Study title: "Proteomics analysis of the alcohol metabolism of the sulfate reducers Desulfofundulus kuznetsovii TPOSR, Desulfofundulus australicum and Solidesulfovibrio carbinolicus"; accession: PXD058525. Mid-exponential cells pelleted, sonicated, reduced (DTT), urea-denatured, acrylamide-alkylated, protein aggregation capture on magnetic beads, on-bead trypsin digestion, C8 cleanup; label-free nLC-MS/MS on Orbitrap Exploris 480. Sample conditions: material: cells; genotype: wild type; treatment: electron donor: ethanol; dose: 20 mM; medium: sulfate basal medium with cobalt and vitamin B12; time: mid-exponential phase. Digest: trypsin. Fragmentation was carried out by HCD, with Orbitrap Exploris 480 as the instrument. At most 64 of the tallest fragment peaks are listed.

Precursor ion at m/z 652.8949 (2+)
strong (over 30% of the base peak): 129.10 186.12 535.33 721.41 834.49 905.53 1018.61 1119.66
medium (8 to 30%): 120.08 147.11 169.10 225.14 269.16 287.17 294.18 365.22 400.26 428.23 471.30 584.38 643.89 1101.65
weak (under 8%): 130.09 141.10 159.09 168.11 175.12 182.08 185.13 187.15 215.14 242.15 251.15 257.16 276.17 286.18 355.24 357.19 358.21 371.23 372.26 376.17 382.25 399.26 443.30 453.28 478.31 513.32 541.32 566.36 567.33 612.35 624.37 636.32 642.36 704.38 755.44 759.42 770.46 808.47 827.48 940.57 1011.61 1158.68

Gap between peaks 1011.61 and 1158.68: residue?
The gap amounts to 147.07; the matching residue is phenylalanine (F) at residue mass 147.07.

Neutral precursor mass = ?
Neutral mass = 2 × (m/z − 1.00728) = 1303.775 Da.

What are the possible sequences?
1. GKTLALWGLAFK, probability 0.99

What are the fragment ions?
{"y(1) +K": 147.11, "y(2) +F": 294.18, "y(3) +A": 365.22, "y(4) +L": 478.31, "y(5) +G": 535.33, "y(6) +W": 721.41, "y(7) +L": 834.49, "y(8) +A": 905.53, "y(9) +L": 1018.61, "y(10) +T": 1119.66, "b(2) +GK": 186.12, "b(3) +T": 287.17, "b(4) +L": 400.26, "b(5) +A": 471.30, "b(6) +L": 584.38, "b(7) +W": 770.46, "b(8) +G": 827.48, "b(9) +L": 940.57, "b(10) +A": 1011.61, "b(11) +F": 1158.68, "y(1)-H2O": 129.10, "y(1)-NH3": 130.09, "y(2)-H2O": 276.17, "y(6)-NH3": 704.38, "y(10)-H2O": 1101.65, "b(2)-H2O": 168.11, "b(2)-NH3": 169.10, "b(3)-H2O": 269.16, "b(4)-H2O": 382.25, "b(5)-H2O": 453.28, "b(6)-H2O": 566.36, "a(4)": 372.26, "a(5)": 443.30, "prec-H2O++": 643.89, "int(LA)": 185.13, "int(TL-CO)": 187.15, "int(TL)": 215.14, "int(GLA)": 242.15, "int(TLA)": 286.18, "int(LWG)": 357.19, "int(TLAL)": 399.26, "int(ALWG)": 428.23, "immonium F": 120.08, "immonium W": 159.09}

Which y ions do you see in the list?
y1, y2, y3, y4, y5, y6, y7, y8, y9 and y10.

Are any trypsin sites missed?
Cleavage was missed after K2, for a total of 1.

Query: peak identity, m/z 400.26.
m/z 400.26 is assigned as b(4), that is, the first 4 residues (GKTL), charge 1+.

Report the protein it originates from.
UDP-glucose 6-dehydrogenase (C3Y92_12650, A0A4P6I2H5, Solidesulfovibrio carbinolicus), residues 318 to 329.